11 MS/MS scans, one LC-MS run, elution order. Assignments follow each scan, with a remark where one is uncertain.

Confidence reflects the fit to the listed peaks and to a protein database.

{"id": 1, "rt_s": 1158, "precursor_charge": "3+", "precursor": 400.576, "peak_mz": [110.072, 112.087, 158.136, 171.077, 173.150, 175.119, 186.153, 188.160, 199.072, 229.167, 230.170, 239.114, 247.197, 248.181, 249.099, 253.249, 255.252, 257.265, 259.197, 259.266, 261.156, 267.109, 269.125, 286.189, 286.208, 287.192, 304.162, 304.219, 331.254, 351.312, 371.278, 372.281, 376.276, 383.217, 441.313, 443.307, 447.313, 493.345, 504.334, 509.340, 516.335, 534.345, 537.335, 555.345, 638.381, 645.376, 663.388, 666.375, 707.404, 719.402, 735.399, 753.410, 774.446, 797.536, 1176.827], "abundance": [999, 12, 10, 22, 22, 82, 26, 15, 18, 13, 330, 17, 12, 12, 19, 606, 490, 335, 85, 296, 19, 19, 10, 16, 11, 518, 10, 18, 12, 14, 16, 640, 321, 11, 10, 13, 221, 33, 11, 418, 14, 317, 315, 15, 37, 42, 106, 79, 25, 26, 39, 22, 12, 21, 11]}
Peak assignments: 376.276 = y(1) +K(+229.16); 447.313 = y(2) +A; 534.345 = y(3) +S; 663.388 = y(4) +E; 287.192 = b(1) +(+229.16)-G; 537.335 = b(3) +LH; 666.375 = b(4) +E; 753.410 = b(5) +S; 516.335 = y(3)-H2O; 645.376 = y(4)-H2O; 735.399 = b(5)-H2O; 259.197 = a(1); 372.281 = a(2); 509.340 = a(3); 638.381 = a(4); 239.114 = int. HE-CO; 249.099 = int. HE-H2O; 267.109 = int. HE; 110.072 = immonium H; 230.170 = tag ion
Putative peptide: (+229.16)-GLHESAK(+229.16) [99%]
Modifications: a TMT 6/10/11-plex tag on the N-terminus and a TMT 6/10/11-plex tag on K7
Share of listed intensity explained: 67%
Stretches of unproven order: L2-H3

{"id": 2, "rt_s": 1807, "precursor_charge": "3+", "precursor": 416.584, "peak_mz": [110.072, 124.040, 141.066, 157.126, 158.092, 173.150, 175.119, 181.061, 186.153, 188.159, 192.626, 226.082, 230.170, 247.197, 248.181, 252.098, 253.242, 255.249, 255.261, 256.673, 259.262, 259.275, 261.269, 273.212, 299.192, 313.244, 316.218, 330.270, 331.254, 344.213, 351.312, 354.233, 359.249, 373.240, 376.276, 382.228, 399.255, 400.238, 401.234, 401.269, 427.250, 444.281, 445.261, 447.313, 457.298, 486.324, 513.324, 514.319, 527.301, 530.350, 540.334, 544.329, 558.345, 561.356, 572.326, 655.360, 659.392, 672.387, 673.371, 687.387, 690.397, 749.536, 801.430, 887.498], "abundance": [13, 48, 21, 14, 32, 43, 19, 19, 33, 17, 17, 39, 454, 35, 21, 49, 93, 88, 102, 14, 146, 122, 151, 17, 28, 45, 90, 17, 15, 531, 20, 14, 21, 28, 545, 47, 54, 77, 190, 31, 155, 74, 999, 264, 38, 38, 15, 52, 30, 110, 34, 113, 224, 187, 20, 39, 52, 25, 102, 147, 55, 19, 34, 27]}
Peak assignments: 376.276 = y(1) +K(+229.16); 447.313 = y(2) +A; 561.356 = y(3) +N; 690.397 = y(4) +E; 344.213 = b(1) +(+229.16)-N; 445.261 = b(2) +T; 558.345 = b(3) +L; 687.387 = b(4) +E; 801.430 = b(5) +N; 359.249 = y(1)-NH3; 544.329 = y(3)-NH3; 672.387 = y(4)-H2O; 673.371 = y(4)-NH3; 887.498 = y(6)-NH3; 427.250 = b(2)-H2O; 540.334 = b(3)-H2O; 316.218 = a(1); 530.350 = a(3); 659.392 = a(4); 230.170 = tag ion
Putative peptide: (+229.16)-NTLENAK(+229.16) [99%]
Modifications: a TMT 6/10/11-plex tag on the N-terminus and a TMT 6/10/11-plex tag on K7
Share of listed intensity explained: 67%
Stretches of unproven order: none

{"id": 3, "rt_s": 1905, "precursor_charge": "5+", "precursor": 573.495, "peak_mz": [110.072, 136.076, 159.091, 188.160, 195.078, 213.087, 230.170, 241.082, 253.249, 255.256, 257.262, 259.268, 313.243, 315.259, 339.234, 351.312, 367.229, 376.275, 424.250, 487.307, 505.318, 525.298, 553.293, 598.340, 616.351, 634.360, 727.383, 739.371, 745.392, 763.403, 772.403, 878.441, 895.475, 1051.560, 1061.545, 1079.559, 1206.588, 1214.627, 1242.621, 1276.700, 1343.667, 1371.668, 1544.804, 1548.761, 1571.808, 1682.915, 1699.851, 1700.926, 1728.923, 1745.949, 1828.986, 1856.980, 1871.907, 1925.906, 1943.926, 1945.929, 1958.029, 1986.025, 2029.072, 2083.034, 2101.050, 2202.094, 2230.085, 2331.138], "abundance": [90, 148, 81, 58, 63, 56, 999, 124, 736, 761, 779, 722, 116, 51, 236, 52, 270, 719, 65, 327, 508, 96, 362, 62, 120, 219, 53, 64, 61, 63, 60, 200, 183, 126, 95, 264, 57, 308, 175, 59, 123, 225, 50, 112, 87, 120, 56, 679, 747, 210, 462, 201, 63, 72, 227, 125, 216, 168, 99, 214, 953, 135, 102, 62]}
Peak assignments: 376.275 = y(1) +K(+229.16); 505.318 = y(2) +E; 634.360 = y(3) +E; 763.403 = y(4) +E; 367.229 = b(1) +(+229.16)-H; 424.250 = b(2) +G; 553.293 = b(3) +E; 739.371 = b(4) +W; 895.475 = b(5) +R; 1079.559 = b(7) +PS; 1242.621 = b(8) +Y; 1371.668 = b(9) +E; 1728.923 = b(10) +K(+229.16); 1856.980 = b(11) +Q; 1986.025 = b(12) +E; 2101.050 = b(13) +D; 2230.085 = b(14) +E; 487.307 = y(2)-H2O; 616.351 = y(3)-H2O; 745.392 = y(4)-H2O; 1061.545 = b(7)-H2O; 2083.034 = b(13)-H2O; 339.234 = a(1); 525.298 = a(3); 1051.560 = a(7); 1214.627 = a(8); 1343.667 = a(9); 1700.926 = a(10); 1828.986 = a(11); 1958.029 = a(12); 2202.094 = a(14); 110.072 = immonium H; 136.076 = immonium Y; 159.091 = immonium W; 230.170 = tag ion
Putative peptide: (+229.16)-HGEWRPSYEK(+229.16)QEDEEEK(+229.16) [99%]
Modifications: a TMT 6/10/11-plex tag on the N-terminus, a TMT 6/10/11-plex tag on K10 and a TMT 6/10/11-plex tag on K17
Share of listed intensity explained: 65%
Stretches of unproven order: P6-S7

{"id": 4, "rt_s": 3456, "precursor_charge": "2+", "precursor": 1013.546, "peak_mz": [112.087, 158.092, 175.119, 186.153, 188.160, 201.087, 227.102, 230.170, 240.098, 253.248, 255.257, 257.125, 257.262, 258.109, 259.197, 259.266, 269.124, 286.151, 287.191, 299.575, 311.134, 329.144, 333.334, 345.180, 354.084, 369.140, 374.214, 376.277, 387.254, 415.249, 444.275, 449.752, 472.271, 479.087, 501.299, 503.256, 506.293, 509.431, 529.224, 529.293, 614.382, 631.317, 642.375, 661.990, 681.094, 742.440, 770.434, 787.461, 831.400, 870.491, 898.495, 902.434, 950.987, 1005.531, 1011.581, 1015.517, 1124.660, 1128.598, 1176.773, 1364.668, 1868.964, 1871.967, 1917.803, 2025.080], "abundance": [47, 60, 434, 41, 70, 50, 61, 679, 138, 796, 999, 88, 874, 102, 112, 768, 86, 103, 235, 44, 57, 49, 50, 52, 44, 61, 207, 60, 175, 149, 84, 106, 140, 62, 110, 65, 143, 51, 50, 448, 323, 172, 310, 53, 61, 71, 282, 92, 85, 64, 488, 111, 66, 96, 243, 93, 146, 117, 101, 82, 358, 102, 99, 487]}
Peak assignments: 175.119 = y(1) +R; 374.214 = y(3) +AQ; 503.256 = y(4) +E; 631.317 = y(5) +Q; 831.400 = y(7) +AE; 902.434 = y(8) +A; 1015.517 = y(9) +L; 1128.598 = y(10) +L; 287.191 = b(1) +(+229.16)-G; 415.249 = b(2) +Q; 472.271 = b(3) +G; 529.293 = b(4) +G; 642.375 = b(5) +I; 770.434 = b(6) +Q; 898.495 = b(7) +Q; 1011.581 = b(8) +L; 1124.660 = b(9) +L; 158.092 = y(1)-NH3; 286.151 = y(2)-NH3; 259.197 = a(1); 387.254 = a(2); 444.275 = a(3); 501.299 = a(4); 614.382 = a(5); 742.440 = a(6); 311.134 = int. AEQ-H2O; 329.144 = int. AEQ; 112.087 = immonium R-NH3; 230.170 = tag ion
Putative peptide: (+229.16)-GQGGIQQLLAAEQEAQR [99%]
Modifications: a TMT 6/10/11-plex tag on the N-terminus
Share of listed intensity explained: 46%
Stretches of unproven order: A11-E12, A15-Q16

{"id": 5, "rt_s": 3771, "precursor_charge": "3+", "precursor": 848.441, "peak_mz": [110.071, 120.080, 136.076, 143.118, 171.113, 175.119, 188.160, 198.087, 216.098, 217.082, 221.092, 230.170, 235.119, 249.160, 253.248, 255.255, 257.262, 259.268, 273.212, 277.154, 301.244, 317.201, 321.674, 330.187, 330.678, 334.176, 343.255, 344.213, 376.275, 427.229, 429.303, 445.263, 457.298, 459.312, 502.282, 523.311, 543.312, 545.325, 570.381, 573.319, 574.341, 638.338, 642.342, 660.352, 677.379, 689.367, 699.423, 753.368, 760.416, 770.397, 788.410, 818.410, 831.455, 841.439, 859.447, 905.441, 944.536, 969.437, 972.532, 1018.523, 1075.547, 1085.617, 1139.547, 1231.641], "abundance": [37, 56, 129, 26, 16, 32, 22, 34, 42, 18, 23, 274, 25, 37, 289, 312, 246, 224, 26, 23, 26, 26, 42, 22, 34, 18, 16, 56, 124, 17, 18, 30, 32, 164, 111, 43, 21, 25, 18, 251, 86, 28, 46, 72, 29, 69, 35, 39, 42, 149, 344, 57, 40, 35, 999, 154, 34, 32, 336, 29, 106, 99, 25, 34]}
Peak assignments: 376.275 = y(1) +K(+229.16); 523.311 = y(2) +M(+15.99); 638.338 = y(3) +D; 753.368 = y(4) +D; 969.437 = y(6) +SE; 1139.547 = y(8) +GL; 317.201 = b(1) +(+229.16)-S; 445.263 = b(2) +Q; 502.282 = b(3) +G; 573.319 = b(4) +A; 660.352 = b(5) +S; 788.410 = b(6) +Q; 859.447 = b(7) +A; 972.532 = b(8) +I; 1085.617 = b(9) +L; 459.312 = y(2)-CH4SO; 574.341 = y(3)-CH4SO; 689.367 = y(4)-CH4SO; 818.410 = y(5)-CH4SO; 905.441 = y(6)-CH4SO; 1018.523 = y(7)-CH4SO; 1075.547 = y(8)-CH4SO; 642.342 = b(5)-H2O; 770.397 = b(6)-H2O; 841.439 = b(7)-H2O; 1231.641 = b(10)-NH3; 545.325 = a(4); 760.416 = a(6); 831.455 = a(7); 944.536 = a(8); 143.118 = int. GL-CO; 171.113 = int. GL; 198.087 = int. SQ-H2O; 216.098 = int. SQ; 217.082 = int. SE; 221.092 = int. YG; 249.160 = int. LY-CO; 277.154 = int. LY; 334.176 = int. LYG; 136.076 = immonium Y; 230.170 = tag ion
Putative peptide: (+229.16)-SQGASQAILYGVGLSEDDM(+15.99)K(+229.16) [99%]
Modifications: a TMT 6/10/11-plex tag on the N-terminus, oxidation on M19 and a TMT 6/10/11-plex tag on K20
Share of listed intensity explained: 72%
Stretches of unproven order: Y10-V12, G13-L14, S15-E16

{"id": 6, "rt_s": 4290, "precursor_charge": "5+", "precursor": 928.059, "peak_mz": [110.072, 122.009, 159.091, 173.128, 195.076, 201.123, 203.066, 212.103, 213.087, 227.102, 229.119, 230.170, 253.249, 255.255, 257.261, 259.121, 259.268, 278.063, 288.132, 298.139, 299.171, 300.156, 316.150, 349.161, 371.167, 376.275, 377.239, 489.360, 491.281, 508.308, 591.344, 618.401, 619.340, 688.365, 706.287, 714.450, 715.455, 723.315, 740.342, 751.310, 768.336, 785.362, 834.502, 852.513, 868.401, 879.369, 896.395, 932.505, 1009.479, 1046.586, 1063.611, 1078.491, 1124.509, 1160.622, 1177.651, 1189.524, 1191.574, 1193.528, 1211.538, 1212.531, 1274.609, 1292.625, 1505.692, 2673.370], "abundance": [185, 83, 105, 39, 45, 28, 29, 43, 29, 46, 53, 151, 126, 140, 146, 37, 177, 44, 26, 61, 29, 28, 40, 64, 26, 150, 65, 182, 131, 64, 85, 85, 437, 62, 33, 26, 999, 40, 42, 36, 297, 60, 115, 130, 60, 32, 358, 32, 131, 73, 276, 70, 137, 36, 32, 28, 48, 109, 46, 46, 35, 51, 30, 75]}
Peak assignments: 376.275 = y(1) +K[+229.1629]; 489.360 = y(2) +L; 618.401 = y(3) +E; 715.455 = y(4) +P; 852.513 = y(5) +H; 1063.611 = y(7) +PN; 1177.651 = y(8) +N; 2673.370 = y(21); 377.239 = b(1) +[+229.1629]-F; 491.281 = b(2) +N; 619.340 = b(3) +Q; 768.336 = b(4) +C[+45.9877]; 896.395 = b(5) +Q; 1009.479 = b(6) +L; 1124.509 = b(7) +D; 1211.538 = b(8) +S; 834.502 = y(5)-H2O; 1046.586 = y(7)-NH3; 1160.622 = y(8)-NH3; 751.310 = b(4)-NH3; 879.369 = b(5)-NH3; 1193.528 = b(8)-H2O; 591.344 = a(3); 740.342 = a(4); 868.401 = a(5); 173.128 = int. SI-CO; 201.123 = int. SI; 203.066 = int. DS; 212.103 = int. NP; 213.087 = int. PD; 227.102 = int. EP; 229.119 = int. LD; 278.063 = int. QC[+45.9877]; 288.132 = int. TW; 298.139 = int. LDS-H2O; 299.171 = int. INA; 316.150 = int. LDS; 349.161 = int. PNH; 110.072 = immonium H; 159.091 = immonium W; 230.170 = tag ion
Putative peptide: [+229.1629]-FNQC[+45.9877]QLDSINALEPDHRVESEAGLTETWNPNHPELK[+229.1629] [90%]

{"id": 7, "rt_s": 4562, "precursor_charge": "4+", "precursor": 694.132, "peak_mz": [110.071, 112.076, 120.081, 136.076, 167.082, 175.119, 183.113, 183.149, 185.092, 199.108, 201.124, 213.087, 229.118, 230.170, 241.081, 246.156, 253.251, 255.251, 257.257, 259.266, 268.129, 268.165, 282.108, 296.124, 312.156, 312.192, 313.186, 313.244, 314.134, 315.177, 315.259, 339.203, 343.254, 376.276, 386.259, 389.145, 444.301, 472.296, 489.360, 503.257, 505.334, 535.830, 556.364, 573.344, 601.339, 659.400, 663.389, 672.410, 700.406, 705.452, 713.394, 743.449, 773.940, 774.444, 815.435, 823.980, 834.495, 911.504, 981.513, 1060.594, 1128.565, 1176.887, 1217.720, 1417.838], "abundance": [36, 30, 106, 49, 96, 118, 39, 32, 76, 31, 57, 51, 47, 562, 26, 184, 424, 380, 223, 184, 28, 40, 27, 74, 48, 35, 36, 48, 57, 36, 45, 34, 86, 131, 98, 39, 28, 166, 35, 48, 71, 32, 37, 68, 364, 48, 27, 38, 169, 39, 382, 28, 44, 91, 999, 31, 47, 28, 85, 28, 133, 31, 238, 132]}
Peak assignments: 175.119 = y(1) +R; 246.156 = y(2) +A; 503.257 = y(5) +GAE; 713.394 = y(7) +PL; 535.830 = y(8)++ +K(+229.16); 1217.720 = y(9) +F; 1417.838 = y(11) +TV; 773.940 = y(12)++ +E; 343.254 = b(1) +(+229.16)-L; 472.296 = b(2) +E; 601.339 = b(3) +E; 700.406 = b(4) +V; 815.435 = b(5) +D; 1128.565 = b(8) +PSE; 981.513 = b(7)-H2O; 315.259 = a(1); 444.301 = a(2); 573.344 = a(3); 672.410 = a(4); 167.082 = int. PS-H2O; 183.113 = int. TV-H2O; 185.092 = int. PS; 201.124 = int. TV; 213.087 = int. DP; 229.118 = int. EV; 268.165 = int. PLG; 296.124 = int. PSE-H2O; 312.156 = int. VDP; 314.134 = int. PSE; 339.203 = int. PLGA; 505.334 = int. FK(+229.16); 705.452 = int. TVFK(+229.16); 120.081 = immonium F; 230.170 = tag ion
Putative peptide: (+229.16)-LEEVDPSEVETVFK(+229.16)PLGAEAR [99%]
Modifications: a TMT 6/10/11-plex tag on the N-terminus and a TMT 6/10/11-plex tag on K14
Share of listed intensity explained: 67%
Stretches of unproven order: P6-E8, T11-V12, P15-L16, G17-E19

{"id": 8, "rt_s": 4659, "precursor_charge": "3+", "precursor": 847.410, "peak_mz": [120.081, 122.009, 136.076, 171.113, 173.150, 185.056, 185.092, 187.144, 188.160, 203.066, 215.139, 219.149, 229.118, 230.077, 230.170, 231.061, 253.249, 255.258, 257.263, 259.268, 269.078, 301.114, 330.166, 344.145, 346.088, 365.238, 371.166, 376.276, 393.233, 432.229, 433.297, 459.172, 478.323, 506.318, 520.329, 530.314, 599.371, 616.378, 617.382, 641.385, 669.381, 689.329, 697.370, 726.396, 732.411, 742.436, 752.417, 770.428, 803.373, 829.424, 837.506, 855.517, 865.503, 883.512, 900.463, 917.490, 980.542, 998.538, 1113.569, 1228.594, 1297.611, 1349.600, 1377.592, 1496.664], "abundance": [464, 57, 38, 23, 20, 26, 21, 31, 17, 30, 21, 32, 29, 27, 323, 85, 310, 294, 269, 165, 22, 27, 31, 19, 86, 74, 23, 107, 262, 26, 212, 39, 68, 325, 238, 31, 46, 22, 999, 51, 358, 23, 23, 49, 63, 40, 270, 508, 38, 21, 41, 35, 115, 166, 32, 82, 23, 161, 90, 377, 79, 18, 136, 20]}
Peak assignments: 376.276 = y(1) +K[+229.1629]; 433.297 = y(2) +G; 520.329 = y(3) +S; 617.382 = y(4) +P; 732.411 = y(5) +D; 917.490 = y(7) +AN; 393.233 = b(1) +[+229.1629]-Y; 506.318 = b(2) +I; 669.381 = b(3) +Y; 770.428 = b(4) +T; 883.512 = b(5) +I; 998.538 = b(6) +D; 1113.569 = b(7) +D; 1228.594 = b(8) +D; 1377.592 = b(9) +C[+45.9877]; 599.371 = y(4)-H2O; 829.424 = y(6)-NH3; 900.463 = y(7)-NH3; 752.417 = b(4)-H2O; 865.503 = b(5)-H2O; 365.238 = a(1); 478.323 = a(2); 641.385 = a(3); 742.436 = a(4); 855.517 = a(5); 1349.600 = a(9); 171.113 = int. VA; 185.092 = int. PS; 187.144 = int. TI-CO; 203.066 = int. DD-CO; 215.139 = int. TI; 229.118 = int. ID; 230.077 = int. ND; 231.061 = int. DD; 301.114 = int. AND; 330.166 = int. TID; 344.145 = int. IDD; 346.088 = int. DDD; 459.172 = int. IDDD; 120.081 = immonium F; 136.076 = immonium Y; 230.170 = tag ion
Putative peptide: [+229.1629]-YIYTIDDDC[+45.9877]FVANDPSGK[+229.1629] [90%]

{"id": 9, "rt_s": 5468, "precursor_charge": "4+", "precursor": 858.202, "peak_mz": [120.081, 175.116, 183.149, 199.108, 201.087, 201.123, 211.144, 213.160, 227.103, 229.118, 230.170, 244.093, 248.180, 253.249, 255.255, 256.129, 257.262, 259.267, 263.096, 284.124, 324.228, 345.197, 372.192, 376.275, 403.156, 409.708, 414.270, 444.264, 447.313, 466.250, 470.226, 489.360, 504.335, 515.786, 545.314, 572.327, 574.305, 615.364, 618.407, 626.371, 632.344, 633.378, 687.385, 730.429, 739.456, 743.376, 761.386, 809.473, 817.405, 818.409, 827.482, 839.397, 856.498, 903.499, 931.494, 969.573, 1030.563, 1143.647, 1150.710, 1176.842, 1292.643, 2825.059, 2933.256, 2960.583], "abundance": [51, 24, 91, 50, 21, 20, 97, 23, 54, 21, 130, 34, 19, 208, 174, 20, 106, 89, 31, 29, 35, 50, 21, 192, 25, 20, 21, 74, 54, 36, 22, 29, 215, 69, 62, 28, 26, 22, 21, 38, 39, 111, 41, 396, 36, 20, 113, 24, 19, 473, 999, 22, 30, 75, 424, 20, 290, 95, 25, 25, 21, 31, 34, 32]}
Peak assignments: 376.275 = y(1) +K[+229.1629]; 447.313 = y(2) +A; 504.335 = y(3) +G; 633.378 = y(4) +E; 730.429 = y(5) +P; 827.482 = y(6) +P; 1150.710 = y(9) +PLL; 345.197 = b(1) +[+229.1629]-D; 444.264 = b(2) +V; 545.314 = b(3) +T; 632.344 = b(4) +S; 761.386 = b(5) +E; 818.409 = b(6) +G; 931.494 = b(7) +L; 1030.563 = b(8) +V; 1143.647 = b(9) +L; 1292.643 = b(10) +C[+45.9877]; 615.364 = y(4)-H2O; 809.473 = y(6)-H2O; 743.376 = b(5)-H2O; 903.499 = a(7); 183.149 = int. PL-CO; 199.108 = int. EP-CO; 201.123 = int. VT; 211.144 = int. PL; 213.160 = int. LV; 227.103 = int. EP; 229.118 = int. VE; 244.093 = int. NE; 284.124 = int. PEG; 324.228 = int. PLL; 230.170 = tag ion
Putative peptide: [+229.1629]-DVTSEGLVLC[+45.9877]ASNEGSTIVEPLLPPEGAK[+229.1629] [90%]

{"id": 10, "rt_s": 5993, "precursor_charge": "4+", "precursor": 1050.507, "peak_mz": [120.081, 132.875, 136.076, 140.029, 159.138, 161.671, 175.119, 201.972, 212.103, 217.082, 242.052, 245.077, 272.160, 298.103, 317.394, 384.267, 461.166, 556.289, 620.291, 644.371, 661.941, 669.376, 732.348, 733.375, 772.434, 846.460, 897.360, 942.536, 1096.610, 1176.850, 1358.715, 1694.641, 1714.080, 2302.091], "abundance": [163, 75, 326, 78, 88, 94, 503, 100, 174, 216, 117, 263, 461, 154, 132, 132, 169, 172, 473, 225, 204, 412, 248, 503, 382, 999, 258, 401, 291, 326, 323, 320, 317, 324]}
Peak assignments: 175.119 = y(1) +R; 644.371 = y(5); 772.434 = y(6) +Q; 942.536 = y(8) +GL; 620.291 = b(3) +(+229.16)-M(+15.99)NE; 733.375 = b(4) +L; 846.460 = b(5) +L; 1096.610 = y(10)-CH4SO; 556.289 = b(3)-CH4SO; 669.376 = b(4)-CH4SO; 217.082 = int. TD; 245.077 = int. DE; 120.081 = immonium F; 136.076 = immonium Y
Putative peptide: (+229.16)-M(+15.99)NELLSTDGQELITTYDEVYDTFDAM(+15.99)GLQENLLR [60%]

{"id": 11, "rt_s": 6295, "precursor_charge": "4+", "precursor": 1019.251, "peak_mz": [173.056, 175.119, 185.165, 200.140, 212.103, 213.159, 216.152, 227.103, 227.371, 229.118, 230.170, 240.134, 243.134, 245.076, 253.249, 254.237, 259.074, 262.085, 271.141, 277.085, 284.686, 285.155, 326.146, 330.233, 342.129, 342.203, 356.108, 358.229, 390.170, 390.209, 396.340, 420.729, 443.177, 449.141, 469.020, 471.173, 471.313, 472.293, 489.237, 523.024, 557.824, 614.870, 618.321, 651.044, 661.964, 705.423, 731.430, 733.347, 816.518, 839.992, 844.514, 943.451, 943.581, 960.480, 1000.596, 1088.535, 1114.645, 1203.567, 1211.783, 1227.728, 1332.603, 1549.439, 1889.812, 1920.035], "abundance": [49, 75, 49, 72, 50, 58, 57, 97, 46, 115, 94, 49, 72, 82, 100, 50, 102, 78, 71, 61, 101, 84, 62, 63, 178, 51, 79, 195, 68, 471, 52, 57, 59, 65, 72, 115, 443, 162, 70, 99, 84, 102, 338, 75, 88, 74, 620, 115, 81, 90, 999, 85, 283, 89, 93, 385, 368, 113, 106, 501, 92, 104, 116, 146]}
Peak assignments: 175.119 = y(1) +R; 390.209 = y(3) +SQ; 618.321 = y(5) +LD; 733.347 = y(6) +D; 960.480 = y(8) +NI; 1088.535 = y(10) +GA; 1203.567 = y(11) +D; 1332.603 = y(12) +E; 358.229 = b(1) +(+229.16)-Q; 471.313 = b(2) +L; 731.430 = b(4) +PY; 844.514 = b(5) +L; 943.581 = b(6) +V; 1000.596 = b(7) +G; 1114.645 = b(8) +N; 1227.728 = b(9) +I; 943.451 = y(8)-NH3; 330.233 = a(1); 816.518 = a(5); 173.056 = int. DG; 185.165 = int. LV-CO; 212.103 = int. NP; 213.159 = int. LV; 227.103 = int. PE; 229.118 = int. VE; 243.134 = int. EI; 245.076 = int. ED; 259.074 = int. EM(+15.99)-H2O; 262.085 = int. M(+15.99)N; 271.141 = int. VGN; 277.085 = int. EM(+15.99); 285.155 = int. GNI; 342.129 = int. PED; 342.203 = int. IVE; 390.170 = int. LEM(+15.99); 471.173 = int. PEDE; 230.170 = tag ion
Putative peptide: (+229.16)-QLPYLVGNIVEILEM(+15.99)NPEDEAEEDGANIDLDSQR [90%]
Modifications: a TMT 6/10/11-plex tag on the N-terminus and oxidation on M15
Share of listed intensity explained: 75%
Stretches of unproven order: P3-Y4, V10-E22, G25-A26, N27-I28, L30-D31, S32-Q33

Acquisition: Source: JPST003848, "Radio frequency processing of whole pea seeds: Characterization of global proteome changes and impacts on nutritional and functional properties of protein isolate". The sample derives from Lathyrus oleraceus subsp. oleraceus. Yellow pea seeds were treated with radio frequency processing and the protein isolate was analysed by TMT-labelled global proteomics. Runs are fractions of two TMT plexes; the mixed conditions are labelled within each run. Conditions of this sample: material: seed protein isolate. Protein cleavage by trypsin. Spectra were acquired on Q Exactive.